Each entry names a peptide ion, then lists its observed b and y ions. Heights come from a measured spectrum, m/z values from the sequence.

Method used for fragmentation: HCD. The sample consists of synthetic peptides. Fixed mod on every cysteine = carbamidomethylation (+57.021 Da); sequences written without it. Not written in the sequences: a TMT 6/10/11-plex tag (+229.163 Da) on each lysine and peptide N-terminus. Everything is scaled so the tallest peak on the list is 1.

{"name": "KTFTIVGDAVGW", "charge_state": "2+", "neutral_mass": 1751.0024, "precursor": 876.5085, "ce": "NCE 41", "ions": [
  {"productMz": 205.10, "height": 0.070, "ann": "y1"},
  {"productMz": 262.12, "height": 0.090, "ann": "y2"},
  {"productMz": 574.88, "height": 0.180, "ann": "b6²⁺"},
  {"productMz": 587.43, "height": 0.100, "ann": "b1"},
  {"productMz": 603.39, "height": 0.100, "ann": "b7²⁺"},
  {"productMz": 660.90, "height": 1.000, "ann": "b8²⁺"},
  {"productMz": 688.48, "height": 0.050, "ann": "b2"},
  {"productMz": 696.42, "height": 0.080, "ann": "b9²⁺"},
  {"productMz": 835.54, "height": 0.060, "ann": "b3"},
  {"productMz": 936.59, "height": 0.150, "ann": "b4"},
  {"productMz": 1049.68, "height": 0.080, "ann": "b5"},
  {"productMz": 1148.74, "height": 0.030, "ann": "b6"},
  {"productMz": 1205.77, "height": 0.010, "ann": "b7"},
  {"productMz": 1320.79, "height": 0.110, "ann": "b8"},
  {"productMz": 1391.83, "height": 0.020, "ann": "b9"}
]}

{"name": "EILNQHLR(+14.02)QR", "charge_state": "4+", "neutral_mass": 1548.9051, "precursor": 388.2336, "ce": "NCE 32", "ions": [
  {"productMz": 175.12, "height": 0.170, "ann": "y1"},
  {"productMz": 237.15, "height": 0.020, "ann": "y3²⁺"},
  {"productMz": 241.82, "height": 0.020, "ann": "y5³⁺"},
  {"productMz": 293.69, "height": 0.110, "ann": "y4²⁺"},
  {"productMz": 303.18, "height": 0.040, "ann": "y2"},
  {"productMz": 359.21, "height": 1.000, "ann": "b1"},
  {"productMz": 360.21, "height": 0.200, "ann": "y8³⁺"},
  {"productMz": 362.22, "height": 0.230, "ann": "y5²⁺"},
  {"productMz": 426.25, "height": 0.190, "ann": "y6²⁺"},
  {"productMz": 472.30, "height": 0.950, "ann": "b2"},
  {"productMz": 473.29, "height": 0.260, "ann": "y3"},
  {"productMz": 483.27, "height": 0.600, "ann": "y7²⁺"},
  {"productMz": 539.82, "height": 0.100, "ann": "y8²⁺"},
  {"productMz": 585.38, "height": 0.130, "ann": "b3"},
  {"productMz": 586.38, "height": 0.060, "ann": "y4"},
  {"productMz": 699.42, "height": 0.030, "ann": "b4"}
]}

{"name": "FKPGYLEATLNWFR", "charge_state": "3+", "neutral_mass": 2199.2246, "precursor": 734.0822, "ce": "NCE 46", "ions": [
  {"productMz": 175.12, "height": 0.910, "ann": "y1"},
  {"productMz": 322.19, "height": 0.280, "ann": "y2"},
  {"productMz": 367.75, "height": 0.370, "ann": "b2²⁺"},
  {"productMz": 377.24, "height": 0.630, "ann": "b1"},
  {"productMz": 416.28, "height": 0.040, "ann": "b3²⁺"},
  {"productMz": 444.79, "height": 0.400, "ann": "b4²⁺"},
  {"productMz": 508.27, "height": 0.190, "ann": "y3"},
  {"productMz": 526.32, "height": 0.630, "ann": "b5²⁺"},
  {"productMz": 582.86, "height": 0.390, "ann": "b6²⁺"},
  {"productMz": 622.31, "height": 0.150, "ann": "y4"},
  {"productMz": 647.38, "height": 1.000, "ann": "b7²⁺"},
  {"productMz": 682.90, "height": 0.380, "ann": "b8²⁺"},
  {"productMz": 733.43, "height": 0.120, "ann": "b9²⁺"},
  {"productMz": 734.50, "height": 0.240, "ann": "b2"},
  {"productMz": 735.39, "height": 0.140, "ann": "y5"},
  {"productMz": 836.44, "height": 0.150, "ann": "y6"},
  {"productMz": 888.57, "height": 0.040, "ann": "b4"},
  {"productMz": 907.48, "height": 0.320, "ann": "y7"},
  {"productMz": 912.50, "height": 0.020, "ann": "y13²⁺"},
  {"productMz": 1036.52, "height": 0.150, "ann": "y8"},
  {"productMz": 1051.63, "height": 0.070, "ann": "b5"},
  {"productMz": 1149.61, "height": 0.100, "ann": "y9"},
  {"productMz": 1164.72, "height": 0.030, "ann": "b6"},
  {"productMz": 1312.67, "height": 0.040, "ann": "y10"},
  {"productMz": 1369.69, "height": 0.060, "ann": "y11"},
  {"productMz": 1466.74, "height": 0.220, "ann": "y12"}
]}

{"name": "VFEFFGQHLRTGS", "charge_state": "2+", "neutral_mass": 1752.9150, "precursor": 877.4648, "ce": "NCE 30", "ions": [
  {"productMz": 329.24, "height": 1.000, "ann": "b1"},
  {"productMz": 420.22, "height": 0.190, "ann": "y4"},
  {"productMz": 476.31, "height": 0.290, "ann": "b2"},
  {"productMz": 533.30, "height": 0.150, "ann": "y5"},
  {"productMz": 605.35, "height": 0.500, "ann": "b3"},
  {"productMz": 611.32, "height": 0.170, "ann": "b8²⁺"},
  {"productMz": 667.86, "height": 0.110, "ann": "b9²⁺"},
  {"productMz": 670.36, "height": 0.170, "ann": "y6"},
  {"productMz": 713.35, "height": 0.030, "ann": "y12²⁺"},
  {"productMz": 745.91, "height": 0.280, "ann": "b10²⁺"},
  {"productMz": 752.42, "height": 0.260, "ann": "b4"},
  {"productMz": 796.43, "height": 0.060, "ann": "b11²⁺"},
  {"productMz": 798.42, "height": 0.050, "ann": "y7"},
  {"productMz": 824.94, "height": 0.150, "ann": "b12²⁺"},
  {"productMz": 855.44, "height": 0.460, "ann": "y8"},
  {"productMz": 899.49, "height": 0.150, "ann": "b5"},
  {"productMz": 956.51, "height": 0.060, "ann": "b6"},
  {"productMz": 1002.51, "height": 0.180, "ann": "y9"},
  {"productMz": 1084.57, "height": 0.180, "ann": "b7"},
  {"productMz": 1149.58, "height": 0.250, "ann": "y10"},
  {"productMz": 1221.63, "height": 0.040, "ann": "b8"},
  {"productMz": 1278.62, "height": 0.080, "ann": "y11"},
  {"productMz": 1334.71, "height": 0.030, "ann": "b9"},
  {"productMz": 1425.69, "height": 0.220, "ann": "y12"}
]}

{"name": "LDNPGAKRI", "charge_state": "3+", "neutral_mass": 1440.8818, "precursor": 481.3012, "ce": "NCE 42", "ions": [
  {"productMz": 132.10, "height": 0.020, "ann": "y1"},
  {"productMz": 288.20, "height": 0.030, "ann": "y2"},
  {"productMz": 323.23, "height": 0.020, "ann": "y3²⁺"},
  {"productMz": 343.25, "height": 0.160, "ann": "b1"},
  {"productMz": 435.79, "height": 0.190, "ann": "y6²⁺"},
  {"productMz": 458.28, "height": 1.000, "ann": "b2"},
  {"productMz": 492.81, "height": 0.510, "ann": "y7²⁺"},
  {"productMz": 550.32, "height": 0.180, "ann": "y8²⁺"},
  {"productMz": 572.32, "height": 0.740, "ann": "b3"},
  {"productMz": 577.85, "height": 0.140, "ann": "b7²⁺"},
  {"productMz": 726.40, "height": 0.090, "ann": "b5"},
  {"productMz": 773.52, "height": 0.040, "ann": "y5"},
  {"productMz": 797.44, "height": 0.080, "ann": "b6"},
  {"productMz": 870.57, "height": 0.070, "ann": "y6"},
  {"productMz": 984.62, "height": 0.030, "ann": "y7"},
  {"productMz": 1099.64, "height": 0.030, "ann": "y8"}
]}

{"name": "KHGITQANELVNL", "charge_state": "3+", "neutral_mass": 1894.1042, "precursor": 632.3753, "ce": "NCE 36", "ions": [
  {"productMz": 132.10, "height": 0.030, "ann": "y1"},
  {"productMz": 246.14, "height": 0.140, "ann": "y2"},
  {"productMz": 345.21, "height": 0.020, "ann": "y3"},
  {"productMz": 362.75, "height": 0.020, "ann": "b2²⁺"},
  {"productMz": 391.26, "height": 0.020, "ann": "b3²⁺"},
  {"productMz": 447.80, "height": 0.070, "ann": "b4²⁺"},
  {"productMz": 498.32, "height": 0.060, "ann": "b5²⁺"},
  {"productMz": 562.35, "height": 0.200, "ann": "b6²⁺"},
  {"productMz": 587.43, "height": 0.040, "ann": "b1"},
  {"productMz": 597.87, "height": 0.230, "ann": "b7²⁺"},
  {"productMz": 654.89, "height": 0.420, "ann": "b8²⁺"},
  {"productMz": 719.41, "height": 1.000, "ann": "b9²⁺"},
  {"productMz": 724.49, "height": 0.020, "ann": "b2"},
  {"productMz": 775.96, "height": 0.230, "ann": "b10²⁺"},
  {"productMz": 825.49, "height": 0.030, "ann": "b11²⁺"},
  {"productMz": 894.59, "height": 0.010, "ann": "b4"}
]}

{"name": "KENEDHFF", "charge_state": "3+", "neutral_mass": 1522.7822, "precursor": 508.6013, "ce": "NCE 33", "ions": [
  {"productMz": 166.09, "height": 0.040, "ann": "y1"},
  {"productMz": 313.15, "height": 0.080, "ann": "y2"},
  {"productMz": 358.74, "height": 0.020, "ann": "b2²⁺"},
  {"productMz": 415.76, "height": 0.020, "ann": "b3²⁺"},
  {"productMz": 450.21, "height": 0.010, "ann": "y3"},
  {"productMz": 480.28, "height": 0.050, "ann": "b4²⁺"},
  {"productMz": 537.80, "height": 1.000, "ann": "b5²⁺"},
  {"productMz": 606.32, "height": 0.440, "ann": "b6²⁺"},
  {"productMz": 1074.58, "height": 0.020, "ann": "b5"}
]}

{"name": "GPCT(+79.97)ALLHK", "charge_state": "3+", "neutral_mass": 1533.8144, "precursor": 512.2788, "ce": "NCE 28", "ions": [
  {"productMz": 257.17, "height": 1.000, "ann": "y2²⁺"},
  {"productMz": 287.19, "height": 0.020, "ann": "b1"},
  {"productMz": 313.71, "height": 0.530, "ann": "y3²⁺"},
  {"productMz": 370.26, "height": 0.130, "ann": "y4²⁺"},
  {"productMz": 376.28, "height": 0.550, "ann": "y1"},
  {"productMz": 405.77, "height": 0.210, "ann": "y5²⁺"},
  {"productMz": 513.33, "height": 0.950, "ann": "y2"},
  {"productMz": 544.28, "height": 0.020, "ann": "b3"},
  {"productMz": 580.28, "height": 0.040, "ann": "b8²⁺"},
  {"productMz": 626.42, "height": 0.230, "ann": "y3"},
  {"productMz": 725.29, "height": 0.010, "ann": "b4"},
  {"productMz": 739.50, "height": 0.050, "ann": "y4"},
  {"productMz": 796.33, "height": 0.100, "ann": "b5"},
  {"productMz": 909.41, "height": 0.130, "ann": "b6"},
  {"productMz": 1022.49, "height": 0.050, "ann": "b7"}
]}

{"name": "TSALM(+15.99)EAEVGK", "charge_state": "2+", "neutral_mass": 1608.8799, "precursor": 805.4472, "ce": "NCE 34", "ions": [
  {"productMz": 331.22, "height": 0.550, "ann": "b1"},
  {"productMz": 376.28, "height": 0.350, "ann": "y1"},
  {"productMz": 418.25, "height": 0.430, "ann": "b2"},
  {"productMz": 433.30, "height": 1.000, "ann": "y2"},
  {"productMz": 489.29, "height": 0.700, "ann": "b3"},
  {"productMz": 532.37, "height": 0.570, "ann": "y3"},
  {"productMz": 602.37, "height": 0.570, "ann": "b4"},
  {"productMz": 661.41, "height": 0.250, "ann": "y4"},
  {"productMz": 732.45, "height": 0.390, "ann": "y5"},
  {"productMz": 749.41, "height": 0.100, "ann": "b5"},
  {"productMz": 861.49, "height": 0.230, "ann": "y6"},
  {"productMz": 878.45, "height": 0.080, "ann": "b6"},
  {"productMz": 949.49, "height": 0.060, "ann": "b7"},
  {"productMz": 1008.52, "height": 0.060, "ann": "y7"},
  {"productMz": 1078.53, "height": 0.110, "ann": "b8"},
  {"productMz": 1121.61, "height": 0.030, "ann": "y8"},
  {"productMz": 1177.60, "height": 0.050, "ann": "b9"},
  {"productMz": 1192.64, "height": 0.020, "ann": "y9"},
  {"productMz": 1234.62, "height": 0.020, "ann": "b10"},
  {"productMz": 1279.68, "height": 0.030, "ann": "y10"}
]}

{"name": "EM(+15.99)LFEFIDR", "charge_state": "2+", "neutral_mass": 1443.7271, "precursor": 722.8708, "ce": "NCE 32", "ions": [
  {"productMz": 175.12, "height": 1.000, "ann": "y1"},
  {"productMz": 290.15, "height": 0.050, "ann": "y2"},
  {"productMz": 359.21, "height": 0.240, "ann": "b1"},
  {"productMz": 403.23, "height": 0.030, "ann": "y3"},
  {"productMz": 506.25, "height": 0.060, "ann": "b2"},
  {"productMz": 550.30, "height": 0.290, "ann": "y4"},
  {"productMz": 619.33, "height": 0.090, "ann": "b3"},
  {"productMz": 679.34, "height": 0.040, "ann": "y5"},
  {"productMz": 766.40, "height": 0.070, "ann": "b4"},
  {"productMz": 826.41, "height": 0.090, "ann": "y6"},
  {"productMz": 895.44, "height": 0.220, "ann": "b5"},
  {"productMz": 939.49, "height": 0.080, "ann": "y7"},
  {"productMz": 1042.51, "height": 0.120, "ann": "b6"},
  {"productMz": 1086.53, "height": 0.040, "ann": "y8"},
  {"productMz": 1155.60, "height": 0.040, "ann": "b7"},
  {"productMz": 1270.62, "height": 0.160, "ann": "b8"}
]}

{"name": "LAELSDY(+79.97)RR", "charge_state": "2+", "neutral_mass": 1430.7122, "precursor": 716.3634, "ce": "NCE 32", "ions": [
  {"productMz": 175.12, "height": 1.000, "ann": "y1"},
  {"productMz": 331.22, "height": 0.020, "ann": "y2"},
  {"productMz": 343.25, "height": 0.490, "ann": "b1"},
  {"productMz": 414.29, "height": 0.270, "ann": "b2"},
  {"productMz": 543.33, "height": 0.410, "ann": "b3"},
  {"productMz": 545.24, "height": 0.070, "ann": "y8²⁺"},
  {"productMz": 574.25, "height": 0.650, "ann": "y3"},
  {"productMz": 629.31, "height": 0.210, "ann": "b8²⁺"},
  {"productMz": 656.42, "height": 0.180, "ann": "b4"},
  {"productMz": 689.28, "height": 0.050, "ann": "y4"},
  {"productMz": 743.45, "height": 0.060, "ann": "b5"},
  {"productMz": 776.31, "height": 0.120, "ann": "y5"},
  {"productMz": 858.48, "height": 0.670, "ann": "b6"},
  {"productMz": 889.39, "height": 0.160, "ann": "y6"},
  {"productMz": 1018.44, "height": 0.060, "ann": "y7"},
  {"productMz": 1089.47, "height": 0.190, "ann": "y8"},
  {"productMz": 1101.51, "height": 0.040, "ann": "b7"},
  {"productMz": 1257.61, "height": 0.300, "ann": "b8"}
]}